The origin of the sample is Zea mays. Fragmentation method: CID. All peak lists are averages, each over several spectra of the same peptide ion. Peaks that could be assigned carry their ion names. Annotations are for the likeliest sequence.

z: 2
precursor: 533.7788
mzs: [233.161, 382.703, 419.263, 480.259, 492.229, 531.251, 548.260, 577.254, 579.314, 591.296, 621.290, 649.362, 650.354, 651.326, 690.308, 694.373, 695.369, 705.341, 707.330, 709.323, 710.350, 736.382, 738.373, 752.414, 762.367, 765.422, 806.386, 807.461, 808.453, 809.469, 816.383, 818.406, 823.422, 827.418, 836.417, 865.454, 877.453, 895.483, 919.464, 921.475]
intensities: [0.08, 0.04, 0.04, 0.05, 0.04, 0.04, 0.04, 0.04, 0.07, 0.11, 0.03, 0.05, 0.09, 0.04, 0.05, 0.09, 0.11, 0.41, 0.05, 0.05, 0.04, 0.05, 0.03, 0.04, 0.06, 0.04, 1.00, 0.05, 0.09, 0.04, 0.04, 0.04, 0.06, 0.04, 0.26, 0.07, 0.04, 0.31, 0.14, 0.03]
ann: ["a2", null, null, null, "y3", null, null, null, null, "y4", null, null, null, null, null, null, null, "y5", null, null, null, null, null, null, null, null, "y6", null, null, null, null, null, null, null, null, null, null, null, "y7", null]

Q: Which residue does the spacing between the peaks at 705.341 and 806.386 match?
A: For a gap of 101.045, the match is threonine (T), with residue mass 101.048.

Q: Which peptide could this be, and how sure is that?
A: FITNVMWR
Estimated confidence: 0.99

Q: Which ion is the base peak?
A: The signal at m/z 806.386 corresponds to y6, namely the last 6 residues (TNVMWR), charge 1+.

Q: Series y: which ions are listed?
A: y3, y4, y5, y6 and y7.

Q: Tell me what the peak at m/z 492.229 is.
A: You are looking at y3 at m/z 492.229, which corresponds to the last 3 residues (MWR), charge 1+.